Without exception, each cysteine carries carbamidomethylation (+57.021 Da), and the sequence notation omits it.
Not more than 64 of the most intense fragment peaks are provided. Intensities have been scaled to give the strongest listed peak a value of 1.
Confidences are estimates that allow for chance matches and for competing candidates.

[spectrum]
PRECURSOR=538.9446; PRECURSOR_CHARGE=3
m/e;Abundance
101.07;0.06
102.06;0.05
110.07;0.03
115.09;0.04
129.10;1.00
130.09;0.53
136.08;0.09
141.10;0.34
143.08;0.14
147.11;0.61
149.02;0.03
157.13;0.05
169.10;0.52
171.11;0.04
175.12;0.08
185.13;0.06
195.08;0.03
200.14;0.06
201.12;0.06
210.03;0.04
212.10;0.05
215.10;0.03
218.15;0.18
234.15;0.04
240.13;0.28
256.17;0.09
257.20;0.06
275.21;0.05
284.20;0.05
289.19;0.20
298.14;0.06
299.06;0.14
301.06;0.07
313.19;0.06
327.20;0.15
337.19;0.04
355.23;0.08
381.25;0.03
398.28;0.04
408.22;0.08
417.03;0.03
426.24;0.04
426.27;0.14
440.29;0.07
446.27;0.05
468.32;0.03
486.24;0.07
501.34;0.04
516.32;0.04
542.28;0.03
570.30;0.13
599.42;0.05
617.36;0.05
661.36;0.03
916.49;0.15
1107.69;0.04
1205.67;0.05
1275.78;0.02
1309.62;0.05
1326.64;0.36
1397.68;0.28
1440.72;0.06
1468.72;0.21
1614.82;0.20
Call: QGRLDELRDQDAAK
Reliability: good, 90%
Modified residues: none
Calculated mass: 1613.8121 Da
Precursor error: -0.1 ppm
Explained intensity: 54%
Bonds covered: 6 of 13
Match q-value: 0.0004
From protein: Surfeit locus protein 6 (Surf6, P70279)
Precursor neutral mass: 1613.812 Da
Order taken from the database: Q1-D5, L7-D9, Q10-D11
Peak annotations:
a1: 101.07
immonium E: 102.06
y1-H2O: 129.10
y1-NH3: 130.09
y1: 147.11
y2-H2O: 200.14
y2-NH3: 201.12
y2: 218.15
y3: 289.19
b9++: 542.28
b5: 570.30
y8: 916.49
b11-NH3: 1309.62
b11: 1326.64
b12: 1397.68
a13: 1440.72
b13: 1468.72
precursor: 1614.82

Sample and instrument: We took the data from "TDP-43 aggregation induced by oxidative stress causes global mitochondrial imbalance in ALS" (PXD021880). Sample from Mus musculus. Proteins were digested with trypsin. Note that the instrument was Q Exactive HF. Fragment peaks have been charge-reduced to 1+ wherever their charge could be determined.